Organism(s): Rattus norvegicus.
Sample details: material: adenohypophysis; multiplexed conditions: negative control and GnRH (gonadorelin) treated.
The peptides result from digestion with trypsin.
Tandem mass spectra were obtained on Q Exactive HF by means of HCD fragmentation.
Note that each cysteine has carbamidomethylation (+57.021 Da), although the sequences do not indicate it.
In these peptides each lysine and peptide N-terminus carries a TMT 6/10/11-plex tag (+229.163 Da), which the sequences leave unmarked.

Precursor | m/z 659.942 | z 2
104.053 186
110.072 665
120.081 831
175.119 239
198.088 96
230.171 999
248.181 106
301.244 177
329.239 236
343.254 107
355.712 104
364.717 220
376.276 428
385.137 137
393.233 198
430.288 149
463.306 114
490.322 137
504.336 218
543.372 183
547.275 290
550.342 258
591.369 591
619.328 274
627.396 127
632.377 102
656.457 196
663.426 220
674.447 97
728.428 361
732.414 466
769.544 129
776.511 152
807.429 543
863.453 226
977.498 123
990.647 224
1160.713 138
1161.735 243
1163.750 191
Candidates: {"VTLLLSSK": "near certain, 99%"}
Mods: only the fixed ones; Matched intensity: 33%; Bonds covered: 7 of 7; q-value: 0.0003; Protein: RNA-binding protein 12 (Rbm12, A0A9K3Y8G9); Protein's organism: Rattus norvegicus
Peaks accounted for:
- 230.171: intact tag
- 376.276: y1
- 550.342: y3
- 329.239: b1
- 990.647: y7
- 663.426: y4
- 656.457: b4
- 543.372: b3
- 301.244: a1
- 776.511: y5
- 430.288: b2
- 769.544: b5
- 463.306: y2
Likely interfering peptide: DAMLFPSFIHSQK, 3+, precursor 660.37. Ions: y2 504.336, b3 547.275, y3 591.369, y4 728.428, b5 807.429